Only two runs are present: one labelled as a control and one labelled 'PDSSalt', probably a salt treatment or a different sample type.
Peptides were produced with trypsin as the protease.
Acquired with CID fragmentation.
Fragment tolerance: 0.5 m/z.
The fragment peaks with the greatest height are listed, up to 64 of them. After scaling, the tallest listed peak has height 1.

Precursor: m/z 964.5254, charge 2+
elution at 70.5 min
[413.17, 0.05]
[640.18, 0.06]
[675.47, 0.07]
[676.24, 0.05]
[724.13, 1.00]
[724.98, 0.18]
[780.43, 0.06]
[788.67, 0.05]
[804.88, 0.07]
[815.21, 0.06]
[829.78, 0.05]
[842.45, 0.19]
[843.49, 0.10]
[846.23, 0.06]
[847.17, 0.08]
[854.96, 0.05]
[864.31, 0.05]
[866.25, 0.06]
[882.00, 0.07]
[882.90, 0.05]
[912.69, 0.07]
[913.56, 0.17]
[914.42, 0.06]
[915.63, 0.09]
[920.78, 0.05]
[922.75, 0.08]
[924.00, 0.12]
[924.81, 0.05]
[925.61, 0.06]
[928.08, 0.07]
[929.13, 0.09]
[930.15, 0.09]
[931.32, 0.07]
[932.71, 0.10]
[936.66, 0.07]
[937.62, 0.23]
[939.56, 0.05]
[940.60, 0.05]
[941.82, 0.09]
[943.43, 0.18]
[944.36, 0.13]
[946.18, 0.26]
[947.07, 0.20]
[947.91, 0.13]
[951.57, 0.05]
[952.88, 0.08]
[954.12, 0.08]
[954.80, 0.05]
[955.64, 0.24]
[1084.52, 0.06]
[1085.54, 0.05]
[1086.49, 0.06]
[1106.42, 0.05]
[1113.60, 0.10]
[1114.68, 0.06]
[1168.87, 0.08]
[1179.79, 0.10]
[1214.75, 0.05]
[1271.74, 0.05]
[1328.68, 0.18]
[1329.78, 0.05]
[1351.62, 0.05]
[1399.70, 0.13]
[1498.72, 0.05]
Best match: QIGMVAGGTGITPMLQVVR
Estimated probability: 0.99
Formula: C83H146N24O24S2
Calculated mass: 1927.0383 Da
Bonds covered: 8 of 18
Order not shown by the fragments: Q1-M4, G10-I11, P13-R19
Fragment matches: {"b4-17": 413.17, "b7-17": 640.18, "y7": 842.45, "y7 13C": 843.49, "y8": 943.43, "y8 13C": 944.36, "p-18^2": 955.64, "b12": 1086.49, "y10": 1113.60, "y10 13C": 1114.68, "y11": 1214.75, "y12": 1271.74, "y13": 1328.68, "y13 13C": 1329.78, "y14": 1399.70, "y15": 1498.72}